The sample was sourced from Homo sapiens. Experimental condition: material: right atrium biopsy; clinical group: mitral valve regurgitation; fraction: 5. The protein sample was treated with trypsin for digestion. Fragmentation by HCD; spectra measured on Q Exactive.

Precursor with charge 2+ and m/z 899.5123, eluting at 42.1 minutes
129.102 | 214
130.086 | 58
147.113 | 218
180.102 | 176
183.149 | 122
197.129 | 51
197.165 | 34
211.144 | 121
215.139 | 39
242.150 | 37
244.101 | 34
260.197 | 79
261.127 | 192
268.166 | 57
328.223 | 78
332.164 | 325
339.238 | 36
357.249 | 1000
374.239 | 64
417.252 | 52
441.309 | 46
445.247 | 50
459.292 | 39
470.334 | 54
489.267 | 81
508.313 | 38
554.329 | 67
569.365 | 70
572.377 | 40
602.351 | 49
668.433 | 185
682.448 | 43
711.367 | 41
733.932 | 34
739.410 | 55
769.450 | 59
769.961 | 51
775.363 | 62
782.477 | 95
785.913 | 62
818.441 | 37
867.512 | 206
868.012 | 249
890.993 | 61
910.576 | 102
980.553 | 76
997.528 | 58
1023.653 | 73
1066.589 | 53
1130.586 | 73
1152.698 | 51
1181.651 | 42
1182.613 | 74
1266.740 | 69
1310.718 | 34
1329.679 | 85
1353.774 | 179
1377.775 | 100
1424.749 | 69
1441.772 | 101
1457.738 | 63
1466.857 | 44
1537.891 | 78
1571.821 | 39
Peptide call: LM[+15.9949]ALSNEIKNPTIPLK
ID confidence: very strong
Modified residues: oxidation on M2
Elemental formula: C80H140N20O24S
Theoretical neutral mass: 1797.0070 Da
Precursor error: +1.7 ppm
Explained intensity: 75%
Cleavages seen: 13 of 15
Protein's organism: Homo sapiens
Residues whose order the peaks leave open: L1-M2, P11-T12
Fragment annotation:
129.102 | 214 [y1-H2O]
130.086 | 58 [y1-NH3]
147.113 | 218 [y1]
180.102 | 176 [unassigned]
183.149 | 122 [internal IP-CO]
197.129 | 51 [b2-CH4SO]
197.165 | 34 [unassigned]
211.144 | 121 [internal IP]
215.139 | 39 [internal TI]
242.150 | 37 [unassigned]
244.101 | 34 [unassigned]
260.197 | 79 [y2]
261.127 | 192 [b2]
268.166 | 57 [b3-CH4SO]
328.223 | 78 [unassigned]
332.164 | 325 [b3]
339.238 | 36 [y3-H2O]
357.249 | 1000 [y3]
374.239 | 64 [unassigned]
417.252 | 52 [a4]
441.309 | 46 [unassigned]
445.247 | 50 [b4]
459.292 | 39 [unassigned]
470.334 | 54 [y4]
489.267 | 81 [unassigned]
508.313 | 38 [unassigned]
554.329 | 67 [unassigned]
569.365 | 70 [unassigned]
572.377 | 40 [unassigned]
602.351 | 49 [unassigned]
668.433 | 185 [y6]
682.448 | 43 [unassigned]
711.367 | 41 [b7-CH4SO]
733.932 | 34 [y13++]
739.410 | 55 [unassigned]
769.450 | 59 [y14++]
769.961 | 51 [unassigned]
775.363 | 62 [b7]
782.477 | 95 [y7]
785.913 | 62 [unassigned]
818.441 | 37 [unassigned]
867.512 | 206 [precursor-CH4SO++]
868.012 | 249 [precursor-CH4SO++ isotope]
890.993 | 61 [precursor-NH3++]
910.576 | 102 [y8]
980.553 | 76 [unassigned]
997.528 | 58 [unassigned]
1023.653 | 73 [y9]
1066.589 | 53 [b10-CH4SO]
1130.586 | 73 [b10]
1152.698 | 51 [y10]
1181.651 | 42 [unassigned]
1182.613 | 74 [unassigned]
1266.740 | 69 [y11]
1310.718 | 34 [unassigned]
1329.679 | 85 [unassigned]
1353.774 | 179 [y12]
1377.775 | 100 [b13-CH4SO]
1424.749 | 69 [b13-NH3]
1441.772 | 101 [b13]
1457.738 | 63 [unassigned]
1466.857 | 44 [y13]
1537.891 | 78 [y14]
1571.821 | 39 [unassigned]